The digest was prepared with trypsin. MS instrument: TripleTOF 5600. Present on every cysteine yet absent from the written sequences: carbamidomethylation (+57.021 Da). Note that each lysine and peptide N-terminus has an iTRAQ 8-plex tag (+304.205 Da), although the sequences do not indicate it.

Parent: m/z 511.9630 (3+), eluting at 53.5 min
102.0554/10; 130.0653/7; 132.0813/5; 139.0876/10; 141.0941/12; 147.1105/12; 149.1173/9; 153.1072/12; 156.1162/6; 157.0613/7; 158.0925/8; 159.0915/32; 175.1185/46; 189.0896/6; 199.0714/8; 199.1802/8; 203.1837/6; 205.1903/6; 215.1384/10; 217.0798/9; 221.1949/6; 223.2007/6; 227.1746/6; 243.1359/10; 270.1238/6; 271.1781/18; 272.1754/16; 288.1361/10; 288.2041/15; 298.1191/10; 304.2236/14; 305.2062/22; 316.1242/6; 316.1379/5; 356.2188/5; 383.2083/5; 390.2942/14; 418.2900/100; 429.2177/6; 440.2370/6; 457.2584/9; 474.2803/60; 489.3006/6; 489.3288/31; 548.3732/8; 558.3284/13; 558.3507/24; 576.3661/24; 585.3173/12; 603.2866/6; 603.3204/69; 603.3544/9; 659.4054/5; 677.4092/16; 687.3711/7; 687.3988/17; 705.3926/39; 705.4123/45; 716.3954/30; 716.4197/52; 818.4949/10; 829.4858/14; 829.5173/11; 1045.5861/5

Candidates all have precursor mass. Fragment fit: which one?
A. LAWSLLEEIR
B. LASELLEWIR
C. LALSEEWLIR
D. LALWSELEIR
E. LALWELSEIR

B
Matched b and y ion counts: 5 for A, 12 for B, 7 for C, 5 for D and 5 for E.

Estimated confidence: 99%
Peaks accounted for:
- 175.1185: y1
- 288.2041: y2
- 474.2803: y3
- 603.3204: y4
- 716.4197: y5
- 829.4858: y6
- 1045.5861: y8
- 418.2900: b1
- 489.3288: b2
- 576.3661: b3
- 705.4123: b4
- 818.4949: b5
- 158.0925: y1-NH3
- 271.1781: y2-NH3
- 457.2584: y3-NH3
- 585.3173: y4-H2O
- 558.3507: b3-H2O
- 687.3988: b4-H2O
- 390.2942: a1
- 548.3732: a3
- 677.4092: a4
- 199.0714: internal-SE-H2O
- 199.1802: internal-LL-CO
- 215.1384: internal-EL-CO
- 217.0798: internal-SE
- 227.1746: internal-LL
- 243.1359: internal-EL
- 356.2188: internal-ELL
- 102.0554: E immonium
- 159.0915: W immonium